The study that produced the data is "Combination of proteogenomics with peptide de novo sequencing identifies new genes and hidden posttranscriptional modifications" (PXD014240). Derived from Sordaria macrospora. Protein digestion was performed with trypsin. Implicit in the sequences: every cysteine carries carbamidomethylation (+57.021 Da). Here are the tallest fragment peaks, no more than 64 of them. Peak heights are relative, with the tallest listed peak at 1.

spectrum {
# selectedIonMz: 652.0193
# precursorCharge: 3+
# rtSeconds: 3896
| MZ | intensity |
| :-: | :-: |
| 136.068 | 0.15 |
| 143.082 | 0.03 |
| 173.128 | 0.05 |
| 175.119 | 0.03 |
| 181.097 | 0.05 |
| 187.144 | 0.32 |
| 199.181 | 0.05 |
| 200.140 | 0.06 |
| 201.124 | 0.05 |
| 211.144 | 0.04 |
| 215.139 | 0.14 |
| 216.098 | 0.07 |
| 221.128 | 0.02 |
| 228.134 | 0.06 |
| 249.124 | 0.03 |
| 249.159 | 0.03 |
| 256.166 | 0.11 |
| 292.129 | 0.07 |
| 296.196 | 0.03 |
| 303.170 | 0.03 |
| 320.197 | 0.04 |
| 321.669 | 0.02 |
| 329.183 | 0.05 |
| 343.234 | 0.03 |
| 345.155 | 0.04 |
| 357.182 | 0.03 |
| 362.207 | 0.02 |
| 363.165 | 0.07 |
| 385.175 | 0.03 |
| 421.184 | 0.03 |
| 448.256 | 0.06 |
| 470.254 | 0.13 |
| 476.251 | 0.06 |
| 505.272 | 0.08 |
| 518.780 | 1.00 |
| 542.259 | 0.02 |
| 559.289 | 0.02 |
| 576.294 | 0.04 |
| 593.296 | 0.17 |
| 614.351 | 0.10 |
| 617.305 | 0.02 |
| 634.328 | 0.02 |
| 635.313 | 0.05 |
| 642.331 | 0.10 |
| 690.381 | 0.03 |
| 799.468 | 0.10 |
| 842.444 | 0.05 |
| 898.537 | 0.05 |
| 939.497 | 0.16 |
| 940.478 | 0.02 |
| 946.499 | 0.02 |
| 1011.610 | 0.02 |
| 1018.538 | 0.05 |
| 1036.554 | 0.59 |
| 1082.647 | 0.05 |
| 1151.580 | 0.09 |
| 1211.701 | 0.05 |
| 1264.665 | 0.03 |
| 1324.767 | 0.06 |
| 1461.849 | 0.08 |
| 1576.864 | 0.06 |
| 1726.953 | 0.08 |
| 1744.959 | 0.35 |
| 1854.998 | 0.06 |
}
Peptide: TIFTNIIDPPSIHGVSSR
Posterior probability: 99%
Competing matches: n/a
Elemental formula: C87H140N24O27 | Matched intensity: 62% | Bond coverage: 11 of 17 | Species: Sordaria macrospora | Precursor neutral mass: 1953.036 Da
Marked peaks:
mz,ion
173.128,int(SI-CO)
175.119,y1
187.144,a2
200.140,int(NI-CO)
201.124,int(SI)
215.139,b2
216.098,int(TN)
221.128,int(FT-CO)
228.134,int(NI)
249.124,int(FT)
321.669,y6²⁺
329.183,int(TNI)
345.155,int(FTN-H2O)
362.207,b3
363.165,int(FTN)
448.256,y4
470.254,y9²⁺
476.251,int(IFTN)
505.272,y5
518.780,y10²⁺
559.289,b5-H2O
576.294,y11²⁺
642.331,y6
690.381,b6
842.444,y8
939.497,y9
1018.538,y10-H2O
1036.554,y10
1151.580,y11
1264.665,y12
Looks chimeric with: AALISLYQPANHLEALVGKPSSPVK (4+, m/z 651.62): b2 143.082, b3 256.166, y3 343.234, y6 614.351, y8 799.468, y9 898.537, y12 1211.701, y14 1461.849